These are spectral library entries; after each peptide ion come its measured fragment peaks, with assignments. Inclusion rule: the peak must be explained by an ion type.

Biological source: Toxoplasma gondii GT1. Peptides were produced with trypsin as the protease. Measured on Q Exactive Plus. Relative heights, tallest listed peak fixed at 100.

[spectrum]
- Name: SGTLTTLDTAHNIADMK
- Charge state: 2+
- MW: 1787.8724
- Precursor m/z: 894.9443
m/z (Th);I %;Annotation
129.101;25.2;y1-H2O
130.086;10.6;y1-NH3
147.112;31.2;y1
187.144;10.1;internal-TL-CO
215.138;23.0;internal-TL
228.097;48.1;b3-H2O
246.108;100.0;b3
278.153;91.4;y2
341.182;41.6;b4-H2O
359.192;16.9;b4
393.180;17.6;y3
442.230;26.0;b5-H2O
460.241;17.7;b5
464.215;40.3;y4
543.279;27.1;b6-H2O
691.341;37.9;y6
715.852;18.1;y13++
828.401;38.7;y7
899.435;20.0;y8
1000.487;33.8;y9
1115.509;79.3;y10
1228.594;52.2;y11
1311.624;8.8;y12-H2O
1329.638;69.8;y12
1430.693;42.2;y13
1511.730;10.5;b15
How sure: 99%

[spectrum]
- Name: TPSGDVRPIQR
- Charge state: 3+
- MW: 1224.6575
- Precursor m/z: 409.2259
m/z (Th);I %;Annotation
86.097;100.0;Imm-L/I
112.087;5.2;Imm-R-NH3
171.113;10.6;a2
175.119;31.7;y1
199.108;5.1;b2
357.140;8.7;internal-PSGD
375.544;17.5;y10+++
384.745;74.6;y6++
470.769;8.8;y8++
513.315;11.4;y4
514.286;66.8;y9++
562.812;19.3;y10++
How sure: 99%

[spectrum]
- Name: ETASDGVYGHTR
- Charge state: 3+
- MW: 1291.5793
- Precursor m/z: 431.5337
m/z (Th);I %;Annotation
102.055;26.0;a1
110.072;14.3;Imm-H
112.087;13.9;Imm-R-NH3
136.076;27.3;Imm-Y
175.119;39.8;y1
213.088;19.4;b2-H2O
260.088;22.6;internal-SDG
317.158;27.6;y5++
331.160;8.0;y9+++
395.204;25.5;y7++
452.720;15.5;y8++
470.247;53.8;y4
496.234;14.8;y9++
633.310;100.0;y5
789.393;14.6;y7
How sure: 99%